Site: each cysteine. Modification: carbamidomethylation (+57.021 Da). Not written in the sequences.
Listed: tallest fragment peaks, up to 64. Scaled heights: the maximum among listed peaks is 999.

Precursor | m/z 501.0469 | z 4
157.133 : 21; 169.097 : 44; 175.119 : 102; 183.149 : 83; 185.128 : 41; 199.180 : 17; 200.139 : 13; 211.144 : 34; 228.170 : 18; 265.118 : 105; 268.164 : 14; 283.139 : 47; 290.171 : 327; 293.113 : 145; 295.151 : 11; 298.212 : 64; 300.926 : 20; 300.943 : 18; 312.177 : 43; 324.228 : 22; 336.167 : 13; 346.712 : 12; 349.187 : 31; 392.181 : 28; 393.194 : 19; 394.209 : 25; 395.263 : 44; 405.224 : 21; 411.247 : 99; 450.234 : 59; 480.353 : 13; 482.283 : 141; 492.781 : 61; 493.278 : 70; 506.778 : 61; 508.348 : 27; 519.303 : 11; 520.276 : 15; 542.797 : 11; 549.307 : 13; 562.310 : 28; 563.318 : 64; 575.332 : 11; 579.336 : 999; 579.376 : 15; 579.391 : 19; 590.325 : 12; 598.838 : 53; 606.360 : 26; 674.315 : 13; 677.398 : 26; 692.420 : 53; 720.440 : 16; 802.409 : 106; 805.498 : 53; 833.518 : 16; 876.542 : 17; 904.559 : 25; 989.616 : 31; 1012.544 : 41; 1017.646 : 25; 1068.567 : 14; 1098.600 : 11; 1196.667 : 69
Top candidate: YEVKPGQPILALIPAVHR
Match confidence: very strong, 99%
Modified residues: none
Chemical formula: C94H153N25O23
Cleavages seen: 14 of 17
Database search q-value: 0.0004
Neutral mass: 2000.158 Da
Order taken from the database: Y1-E2, P5-Q7
Fragment matches: {"internal LA-CO": 157.133, "internal PA": 169.097, "y1": 175.119, "internal PI-CO": 183.149, "internal LA": 185.128, "internal PI": 211.144, "internal VK": 228.170, "a2": 265.118, "internal PAV": 268.164, "internal PGQ": 283.139, "y5++": 290.171, "b2": 293.113, "y2-NH3": 295.151, "internal ILA": 298.212, "y2": 312.177, "internal PIL": 324.228, "y6++": 346.712, "b3": 392.181, "b7-NH3++": 393.194, "internal PILA": 395.263, "internal PAVH": 405.224, "y3": 411.247, "b8++": 450.234, "y4": 482.283, "internal PGQPI": 493.278, "b9++": 506.778, "internal PILAL": 508.348, "b4": 520.276, "y5-NH3": 562.310, "b10++": 563.318, "y5": 579.336, "b11-NH3++": 590.325, "b11++": 598.838, "internal PGQPIL": 606.360, "y6": 692.420, "b7": 802.409, "y7": 805.498, "y8": 876.542, "y9": 989.616, "b9": 1012.544, "b11": 1196.667}

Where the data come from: Experimental condition: organism: Botrytis cinerea; strain: B05.10; material: mycelium; genotype: wild type; medium: YEPD; extract: anti-lactyllysine enriched tryptic peptides. Peptides were generated by digestion with trypsin. The mass spectrometer used was Q Exactive HF, with HCD as the fragmentation method.